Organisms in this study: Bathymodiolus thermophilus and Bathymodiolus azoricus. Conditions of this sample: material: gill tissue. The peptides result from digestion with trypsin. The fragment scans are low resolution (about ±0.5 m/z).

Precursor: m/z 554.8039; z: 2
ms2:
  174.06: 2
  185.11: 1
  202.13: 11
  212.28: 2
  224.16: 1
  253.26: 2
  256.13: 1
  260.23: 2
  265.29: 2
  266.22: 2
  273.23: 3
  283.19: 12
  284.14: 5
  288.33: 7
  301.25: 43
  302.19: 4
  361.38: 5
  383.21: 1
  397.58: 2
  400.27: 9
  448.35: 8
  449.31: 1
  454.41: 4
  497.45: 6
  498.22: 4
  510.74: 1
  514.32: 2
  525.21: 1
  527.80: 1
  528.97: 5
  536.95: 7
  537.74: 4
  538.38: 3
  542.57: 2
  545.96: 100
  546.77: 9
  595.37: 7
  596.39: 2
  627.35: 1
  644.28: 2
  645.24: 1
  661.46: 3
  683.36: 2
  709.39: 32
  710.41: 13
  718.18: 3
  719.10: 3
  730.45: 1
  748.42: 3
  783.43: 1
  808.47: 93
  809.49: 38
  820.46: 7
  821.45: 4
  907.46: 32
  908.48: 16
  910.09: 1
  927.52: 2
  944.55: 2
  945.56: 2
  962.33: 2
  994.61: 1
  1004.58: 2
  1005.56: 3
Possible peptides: {"NSVVNFSTIK": 0.99}
Monoisotopic mass: 1107.5924 Da
Mass error: +0.7 ppm
Bond coverage: 6 of 9
Measured neutral mass: 1107.593 Da
Order not shown by the fragments: N1-S2, T8-K10
Identified fragments:
174.06  a2
202.13  b2
273.23  a3
283.19  b3-18
301.25  b3
361.38  y3
400.27  b4
448.35  y4
449.31  y4 iso1
454.41  y8^2
514.32  b5
545.96  prec-18^2
595.37  y5
596.39  y5 iso1
644.28  b6-17
661.46  b6
709.39  y6
710.41  y6 iso1
748.42  b7
808.47  y7
809.49  y7 iso1
907.46  y8
908.48  y8 iso1